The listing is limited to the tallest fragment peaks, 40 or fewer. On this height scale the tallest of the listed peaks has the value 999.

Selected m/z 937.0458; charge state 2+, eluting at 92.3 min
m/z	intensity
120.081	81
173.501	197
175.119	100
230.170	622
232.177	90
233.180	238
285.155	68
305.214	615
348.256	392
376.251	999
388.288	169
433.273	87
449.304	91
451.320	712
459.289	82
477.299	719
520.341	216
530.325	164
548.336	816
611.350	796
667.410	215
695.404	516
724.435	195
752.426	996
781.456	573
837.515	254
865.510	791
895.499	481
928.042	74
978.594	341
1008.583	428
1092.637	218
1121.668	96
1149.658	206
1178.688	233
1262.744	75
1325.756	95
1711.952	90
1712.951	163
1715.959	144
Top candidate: (+304.21)-ATAFGILNGLC(+57.02)K(+304.21) 99%
PTMs: a TMTpro tag on the N-terminus, carbamidomethylation on C11 and a TMTpro tag on K12 | Elemental formula: C72[13C]14H143N17[15N]4O22S | Theoretical neutral mass: 1872.0788 Da | Explained intensity: 86% | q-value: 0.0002 | Organism: Rattus norvegicus | Neutral mass: 1872.077 Da | Residues the ladder does not order: none
Fragment matches:
immonium F: 120.081
internal-LNG: 285.155
tag ion: 305.214
a1: 348.256
b1: 376.251
a2: 449.304
y1: 451.320
b2-H2O: 459.289
b2: 477.299
a3: 520.341
b3-H2O: 530.325
b3: 548.336
y2: 611.350
a4: 667.410
b4: 695.404
y3: 724.435
b5: 752.426
y4: 781.456
a6: 837.515
b6: 865.510
y5: 895.499
precursor-H2O++: 928.042
b7: 978.594
y6: 1008.583
b8: 1092.637
y7: 1121.668
b9: 1149.658
y8: 1178.688
b10: 1262.744
y9: 1325.756

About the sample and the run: Origin (species): Rattus norvegicus. Sample conditions: material: whole brain. The digesting enzyme was trypsin. How were the spectra acquired? On Orbitrap Fusion, using HCD.